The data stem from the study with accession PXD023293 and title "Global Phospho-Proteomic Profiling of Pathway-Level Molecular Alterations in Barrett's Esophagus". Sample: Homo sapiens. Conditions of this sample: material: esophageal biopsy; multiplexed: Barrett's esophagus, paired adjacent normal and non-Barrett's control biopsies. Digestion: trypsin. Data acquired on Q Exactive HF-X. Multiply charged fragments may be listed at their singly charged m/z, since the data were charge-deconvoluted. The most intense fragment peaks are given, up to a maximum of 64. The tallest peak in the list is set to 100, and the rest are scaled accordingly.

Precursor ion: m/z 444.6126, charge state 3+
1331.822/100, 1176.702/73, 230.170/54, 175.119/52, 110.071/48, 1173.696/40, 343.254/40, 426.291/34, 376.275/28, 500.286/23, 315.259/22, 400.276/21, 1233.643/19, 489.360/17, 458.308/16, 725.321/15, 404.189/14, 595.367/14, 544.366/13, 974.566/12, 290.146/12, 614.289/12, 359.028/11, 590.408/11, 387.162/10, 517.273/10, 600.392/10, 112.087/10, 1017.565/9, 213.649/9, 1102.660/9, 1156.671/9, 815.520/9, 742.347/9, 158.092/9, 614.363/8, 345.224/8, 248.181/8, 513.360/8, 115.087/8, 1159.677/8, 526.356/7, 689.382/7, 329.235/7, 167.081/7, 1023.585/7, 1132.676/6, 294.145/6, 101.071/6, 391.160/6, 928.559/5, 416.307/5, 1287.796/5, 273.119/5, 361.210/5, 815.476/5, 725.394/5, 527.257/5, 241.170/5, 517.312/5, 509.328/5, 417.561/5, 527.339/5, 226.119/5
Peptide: [TMT6plex]-MRPQTLK[TMT6plex]
How sure: 90%
Also possible: nothing close
Chemical formula: C53[13C]8H108N14[15N]2O14S | Theoretical neutral mass: 1330.8161 Da | Share of listed intensity explained: 29% | Cleavages seen: 6 of 6 | Protein match: Epidermal growth factor receptor kinase substrate 8-like protein 2 (EPS8L2, Q9H6S3) | Order taken from the database: none
Peaks accounted for: y1 = 376.275 | y2 = 489.360 | y3 = 590.408 | y5 = 815.520 | b1 = 361.210 | b2 = 517.312 | b3 = 614.363 | b2-17 = 500.286 | b4-17 = 725.394 | precursor = 1331.822 | Imm-Q = 101.071 | Imm-R-17 = 112.087 | cleaved tag = 230.170